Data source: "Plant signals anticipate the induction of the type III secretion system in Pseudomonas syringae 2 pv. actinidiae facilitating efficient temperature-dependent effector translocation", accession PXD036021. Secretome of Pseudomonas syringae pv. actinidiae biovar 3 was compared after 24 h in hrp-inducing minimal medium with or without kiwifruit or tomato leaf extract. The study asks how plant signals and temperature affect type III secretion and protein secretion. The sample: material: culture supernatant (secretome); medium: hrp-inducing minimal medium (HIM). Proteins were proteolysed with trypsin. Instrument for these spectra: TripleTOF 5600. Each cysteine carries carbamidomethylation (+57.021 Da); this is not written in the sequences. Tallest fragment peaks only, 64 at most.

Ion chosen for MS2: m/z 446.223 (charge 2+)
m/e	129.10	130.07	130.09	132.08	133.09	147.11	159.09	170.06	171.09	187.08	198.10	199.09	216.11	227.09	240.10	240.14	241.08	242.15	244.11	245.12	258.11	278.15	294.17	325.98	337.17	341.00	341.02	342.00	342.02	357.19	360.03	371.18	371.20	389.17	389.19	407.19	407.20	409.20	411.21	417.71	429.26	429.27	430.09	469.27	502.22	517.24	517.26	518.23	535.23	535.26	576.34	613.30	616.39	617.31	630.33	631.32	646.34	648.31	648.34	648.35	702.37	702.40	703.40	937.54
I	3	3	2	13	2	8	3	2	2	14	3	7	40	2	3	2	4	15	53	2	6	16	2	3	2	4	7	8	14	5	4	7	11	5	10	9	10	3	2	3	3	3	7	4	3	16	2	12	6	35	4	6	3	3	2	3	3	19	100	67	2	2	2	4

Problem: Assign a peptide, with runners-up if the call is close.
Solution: GWLQEMK (secure, 99%)

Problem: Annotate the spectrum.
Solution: {"y1+": 147.11, "y2+": 278.15, "y3+": 407.20, "y4+": 535.26, "y5+": 648.34, "y6++": 417.71, "b2+": 244.11, "b3+": 357.19, "y1-H2O+": 129.10, "y1-NH3+": 130.09, "y3-H2O+": 389.19, "y4-H2O+": 517.24, "y4-NH3+": 518.23, "y5-H2O+": 630.33, "y6-NH3++": 409.20, "a2+": 216.11, "internal-QE-H2O": 240.10, "internal-LQ": 242.15, "internal-QE": 258.11, "imm. W": 159.09}